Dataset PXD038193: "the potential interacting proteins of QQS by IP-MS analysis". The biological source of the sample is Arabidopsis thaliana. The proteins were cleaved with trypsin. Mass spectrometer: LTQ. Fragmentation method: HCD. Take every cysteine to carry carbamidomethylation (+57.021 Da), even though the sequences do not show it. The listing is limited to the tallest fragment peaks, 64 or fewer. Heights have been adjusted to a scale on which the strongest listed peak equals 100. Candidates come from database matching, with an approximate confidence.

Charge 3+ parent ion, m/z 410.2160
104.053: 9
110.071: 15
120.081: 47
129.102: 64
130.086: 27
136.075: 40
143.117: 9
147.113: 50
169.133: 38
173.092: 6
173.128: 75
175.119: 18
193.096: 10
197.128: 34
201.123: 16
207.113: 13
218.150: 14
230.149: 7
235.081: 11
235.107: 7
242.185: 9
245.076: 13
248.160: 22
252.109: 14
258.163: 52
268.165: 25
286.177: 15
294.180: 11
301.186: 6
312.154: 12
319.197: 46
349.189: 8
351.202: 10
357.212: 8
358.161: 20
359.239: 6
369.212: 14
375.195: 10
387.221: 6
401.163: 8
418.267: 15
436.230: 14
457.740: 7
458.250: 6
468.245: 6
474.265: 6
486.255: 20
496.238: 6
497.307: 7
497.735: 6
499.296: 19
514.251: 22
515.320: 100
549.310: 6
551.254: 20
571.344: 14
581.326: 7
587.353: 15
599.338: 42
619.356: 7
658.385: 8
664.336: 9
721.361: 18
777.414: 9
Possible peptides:
* SLNHIDSLMAK - firm
Modified residues: none
Chemical formula: C52H89N15O17S
Mass error: -1.6 ppm
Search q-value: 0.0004
Specificity: one end was not made by the enzyme
Annotated peaks:
mz,ion
104.05,immonium M
110.07,immonium H
129.10,y1-H2O
130.09,y1-NH3
147.11,y1
173.13,a2
201.12,b2
218.15,y2
349.19,y3
457.74,y8^2
497.74,b9-NH3^2
549.31,y5
664.34,y6
777.41,y7